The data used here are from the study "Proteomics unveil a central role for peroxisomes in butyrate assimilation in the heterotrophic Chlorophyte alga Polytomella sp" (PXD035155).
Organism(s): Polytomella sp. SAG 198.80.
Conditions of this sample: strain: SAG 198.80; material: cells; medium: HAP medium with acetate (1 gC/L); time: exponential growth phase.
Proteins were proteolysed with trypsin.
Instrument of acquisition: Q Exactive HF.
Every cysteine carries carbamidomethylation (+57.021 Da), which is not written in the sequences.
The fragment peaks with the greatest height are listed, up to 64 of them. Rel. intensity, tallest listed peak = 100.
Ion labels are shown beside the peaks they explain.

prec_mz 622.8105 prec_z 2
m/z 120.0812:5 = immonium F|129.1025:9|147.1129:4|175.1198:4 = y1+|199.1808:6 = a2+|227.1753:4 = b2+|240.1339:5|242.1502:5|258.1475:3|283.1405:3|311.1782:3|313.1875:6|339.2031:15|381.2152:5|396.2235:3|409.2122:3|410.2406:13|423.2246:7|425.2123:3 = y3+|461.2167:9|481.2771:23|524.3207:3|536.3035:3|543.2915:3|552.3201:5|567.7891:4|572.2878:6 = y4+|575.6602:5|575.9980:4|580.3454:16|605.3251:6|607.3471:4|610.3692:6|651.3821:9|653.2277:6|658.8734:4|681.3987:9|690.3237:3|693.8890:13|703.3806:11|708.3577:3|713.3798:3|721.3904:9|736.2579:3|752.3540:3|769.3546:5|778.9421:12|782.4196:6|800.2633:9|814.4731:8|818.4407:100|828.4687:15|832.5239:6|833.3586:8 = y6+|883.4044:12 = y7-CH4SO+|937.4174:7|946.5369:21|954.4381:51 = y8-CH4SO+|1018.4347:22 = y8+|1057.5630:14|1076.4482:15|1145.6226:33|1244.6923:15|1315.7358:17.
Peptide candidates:
1. LLANNM[Oxidation]FSYR | very likely, 90%
Modifications: oxidation on M6
Molecular formula: C55H85N15O16S
Mass error: +3.6 ppm
Matched intensity: 18%
Bonds covered: 5 of 9
Order not fixed by the main ion series: A3-N4, N5-M6, S8-Y9